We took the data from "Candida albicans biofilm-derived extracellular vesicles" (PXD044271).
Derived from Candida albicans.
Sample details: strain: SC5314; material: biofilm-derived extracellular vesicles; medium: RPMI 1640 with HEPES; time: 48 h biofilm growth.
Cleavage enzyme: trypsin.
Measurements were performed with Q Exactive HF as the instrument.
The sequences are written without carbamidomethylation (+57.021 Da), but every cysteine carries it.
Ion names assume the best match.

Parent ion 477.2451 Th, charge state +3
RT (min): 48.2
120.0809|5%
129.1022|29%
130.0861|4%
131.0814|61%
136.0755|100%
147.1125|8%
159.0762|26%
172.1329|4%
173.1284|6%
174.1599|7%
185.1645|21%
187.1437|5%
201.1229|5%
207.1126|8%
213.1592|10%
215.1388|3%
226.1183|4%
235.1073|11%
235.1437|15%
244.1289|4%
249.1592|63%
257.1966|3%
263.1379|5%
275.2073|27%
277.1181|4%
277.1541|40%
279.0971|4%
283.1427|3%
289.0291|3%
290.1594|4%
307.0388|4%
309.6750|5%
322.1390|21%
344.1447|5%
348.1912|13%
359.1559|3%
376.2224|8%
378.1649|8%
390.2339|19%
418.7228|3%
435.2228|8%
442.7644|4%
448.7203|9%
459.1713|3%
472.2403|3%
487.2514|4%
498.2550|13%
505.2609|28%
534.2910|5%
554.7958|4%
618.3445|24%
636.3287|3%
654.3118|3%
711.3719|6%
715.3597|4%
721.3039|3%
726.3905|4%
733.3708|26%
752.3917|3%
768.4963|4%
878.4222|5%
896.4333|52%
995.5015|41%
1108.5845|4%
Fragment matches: 147.1125 y1, 275.2073 y2, 390.2339 y3, 505.2609 y4, 618.3445 y5, 309.6750 y5(2+), 733.3708 y6, 896.4333 y7, 448.7203 y7(2+), 995.5015 y8, 498.2550 y8(2+), 1108.5845 y9, 554.7958 y9(2+), 636.3287 y10(2+), 159.0762 b2, 322.1390 b3, 435.2228 b4, 534.2910 b5, 129.1022 y1-18, 130.0861 y1-17, 257.1966 y2-18, 487.2514 y4-18, 244.1289 y4-18(2+), 715.3597 y6-18, 878.4222 y7-18, 131.0814 a2, 185.1645 int. IV-28, 207.1126 int. AY-28, 213.1592 int. IV, 235.1073 int. AY, 235.1437 int. VY-28, 249.1592 int. YI-28, 263.1379 int. VY, 277.1541 int. YI, 279.0971 int. YD, 344.1447 int. DLD, 348.1912 int. AYI, 359.1559 int. DDK, 376.2224 int. YIV, 378.1649 int. VYD, 459.1713 int. DLDD, 472.2403 int. LDDK, 136.0755 immonium Y
First choice: SAYIVYDLDDKK (99%)
Modified residues: none; Elemental formula: C65H100N14O22; Precursor mass error: -0.1 ppm; Cleavages seen: 10 of 11; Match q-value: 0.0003; Precursor neutral mass: 1428.713 Da; Order not fixed by the main ion series: S1-A2